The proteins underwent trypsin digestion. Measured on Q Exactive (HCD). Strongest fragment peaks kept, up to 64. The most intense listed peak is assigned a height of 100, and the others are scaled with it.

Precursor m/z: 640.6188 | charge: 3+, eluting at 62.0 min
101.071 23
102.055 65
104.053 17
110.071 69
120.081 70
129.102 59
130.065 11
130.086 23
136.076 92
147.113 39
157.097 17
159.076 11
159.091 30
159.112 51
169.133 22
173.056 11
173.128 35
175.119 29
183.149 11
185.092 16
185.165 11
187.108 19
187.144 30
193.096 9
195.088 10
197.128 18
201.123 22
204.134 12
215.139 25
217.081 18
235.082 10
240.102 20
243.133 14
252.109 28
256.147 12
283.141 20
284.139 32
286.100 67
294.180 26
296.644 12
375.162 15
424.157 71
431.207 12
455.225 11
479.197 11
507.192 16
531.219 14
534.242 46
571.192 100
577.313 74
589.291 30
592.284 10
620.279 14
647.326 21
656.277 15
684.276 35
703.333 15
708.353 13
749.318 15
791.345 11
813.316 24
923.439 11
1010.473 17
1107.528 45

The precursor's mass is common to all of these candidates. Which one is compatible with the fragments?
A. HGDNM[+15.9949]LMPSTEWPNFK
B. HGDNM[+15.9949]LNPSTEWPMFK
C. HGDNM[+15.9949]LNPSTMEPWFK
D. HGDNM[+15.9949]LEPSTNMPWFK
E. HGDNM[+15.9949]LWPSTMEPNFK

The answer is D, HGDNM[+15.9949]LEPSTNMPWFK. b and y ions with a match: 7 for A, 8 for B, 8 for C, 13 for D and 7 for E.

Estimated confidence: firm, 99%
Fragment assignments:
571.192,b5
577.313,y4
424.157,b4
120.081,Imm-F
110.071,Imm-H
286.100,b5(2+)
102.055,Imm-E
129.102,y1-H2O
1107.528,y9
147.113,y1
684.276,b6
284.139,int(PW)
159.091,Imm-W
294.180,y2
215.139,int(LE-CO)
813.316,b7
130.086,y1-NH3
157.097,int(PS-CO)
1010.473,y8
104.053,Imm-M
507.192,b5-CH4SO
185.092,int(PS)
749.318,b7-CH4SO
656.277,a6
620.279,b6-CH4SO
243.133,int(LE)
531.219,int(PSTNM)
708.353,y5
431.207,int(PWF)
173.056,int(GD)
923.439,y7
195.088,b2